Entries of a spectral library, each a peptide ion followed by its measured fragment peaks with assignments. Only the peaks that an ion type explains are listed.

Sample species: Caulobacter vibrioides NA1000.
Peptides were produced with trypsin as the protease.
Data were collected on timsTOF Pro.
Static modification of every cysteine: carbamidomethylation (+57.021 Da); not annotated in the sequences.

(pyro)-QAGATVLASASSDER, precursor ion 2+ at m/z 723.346
304.162 | 10 <y2> / 394.174 | 81 <b5-H2O> / 412.183 | 40 <b5> / 493.242 | 49 <b6-H2O> / 506.224 | 10 <y4> / 511.252 | 27 <b6> / 593.254 | 21 <y5> / 624.332 | 17 <b7> / 664.290 | 21 <y6> / 695.375 | 20 <b8> /
751.320 | 54 <y7> / 822.358 | 100 <y8> / 935.447 | 88 <y9> / 1034.518 | 12 <y10>
ID confidence: 99%

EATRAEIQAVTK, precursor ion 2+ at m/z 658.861
248.158 | 2 <y2> / 476.751 | 1 <b9-H2O 2+> / 485.754 | 2 <b9 2+> / 546.323 | 2 <y5> / 585.811 | 1 <b11 2+> / 594.343 | 1 <y11 2+> / 649.852 | 5 <precursor-H2O 2+> / 899.458 | 3 <b8> / 970.494 | 4 <b9> / 1069.563 | 6 <b10> /
1170.618 | 1 <b11> / 1316.716 | 100 <precursor>
ID confidence: 99%